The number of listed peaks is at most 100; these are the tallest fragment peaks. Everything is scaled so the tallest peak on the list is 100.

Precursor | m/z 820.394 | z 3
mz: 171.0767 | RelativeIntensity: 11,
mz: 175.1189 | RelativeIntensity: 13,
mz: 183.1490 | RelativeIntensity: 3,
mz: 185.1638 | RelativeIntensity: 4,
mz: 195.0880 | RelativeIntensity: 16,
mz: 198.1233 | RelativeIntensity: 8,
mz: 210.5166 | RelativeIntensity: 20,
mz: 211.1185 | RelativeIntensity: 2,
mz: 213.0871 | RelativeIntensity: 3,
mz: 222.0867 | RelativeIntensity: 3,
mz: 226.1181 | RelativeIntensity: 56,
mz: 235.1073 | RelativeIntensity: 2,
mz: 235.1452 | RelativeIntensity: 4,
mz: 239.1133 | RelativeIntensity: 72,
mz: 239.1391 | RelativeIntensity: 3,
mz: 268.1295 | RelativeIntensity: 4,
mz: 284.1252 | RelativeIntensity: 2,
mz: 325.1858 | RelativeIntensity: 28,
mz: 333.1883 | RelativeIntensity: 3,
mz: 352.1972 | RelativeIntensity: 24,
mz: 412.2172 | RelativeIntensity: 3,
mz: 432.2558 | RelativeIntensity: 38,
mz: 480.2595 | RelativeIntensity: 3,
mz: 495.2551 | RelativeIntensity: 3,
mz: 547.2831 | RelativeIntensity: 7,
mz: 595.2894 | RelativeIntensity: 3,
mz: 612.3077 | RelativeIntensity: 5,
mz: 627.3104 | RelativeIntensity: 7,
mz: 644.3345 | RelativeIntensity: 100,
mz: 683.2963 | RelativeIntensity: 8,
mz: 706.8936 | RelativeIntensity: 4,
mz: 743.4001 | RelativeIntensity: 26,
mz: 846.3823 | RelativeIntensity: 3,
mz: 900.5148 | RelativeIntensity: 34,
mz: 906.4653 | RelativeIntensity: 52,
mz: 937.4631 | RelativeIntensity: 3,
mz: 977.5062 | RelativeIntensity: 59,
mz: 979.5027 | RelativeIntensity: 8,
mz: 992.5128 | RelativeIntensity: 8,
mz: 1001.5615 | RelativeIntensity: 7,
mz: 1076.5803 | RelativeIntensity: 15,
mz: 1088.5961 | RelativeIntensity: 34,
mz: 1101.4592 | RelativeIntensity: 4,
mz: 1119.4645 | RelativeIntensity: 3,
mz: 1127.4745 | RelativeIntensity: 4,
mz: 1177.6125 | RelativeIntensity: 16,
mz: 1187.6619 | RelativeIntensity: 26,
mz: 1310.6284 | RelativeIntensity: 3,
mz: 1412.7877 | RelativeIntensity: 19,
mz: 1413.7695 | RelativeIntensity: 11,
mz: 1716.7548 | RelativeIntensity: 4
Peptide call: THIQDNHDGTYTVAYVPDVTGR, secure
Elemental formula: C106H159N31O37
Intensity explained: 58%
Backbone bonds with an ion: 15 of 21
Source protein: Filamin-A (FLNA, P21333)
Protein positions: 1594-1615
Neutral mass: 2458.160 Da
Assigned peaks: 175.12: y1, 211.12: a2, 213.09: int. PD, 235.11: int. AY, 239.11: b2, 333.19: y3, 352.20: b3, 432.26: y4, 480.26: b4, 547.28: y5, 595.29: b5, 627.31: y6-NH3, 644.33: y6, 683.30: b12-H2O 2+, 743.40: y7, 846.38: b7, 906.47: y8, 977.51: y9, 1076.58: y10, 1101.46: b10-H2O, 1177.61: y11, 1716.75: b15

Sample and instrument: Sample organism: Homo sapiens. Experimental condition: material: left anterior descending coronary artery, distal segment. The protease used was trypsin. How were the spectra acquired? On Q Exactive HF, using HCD.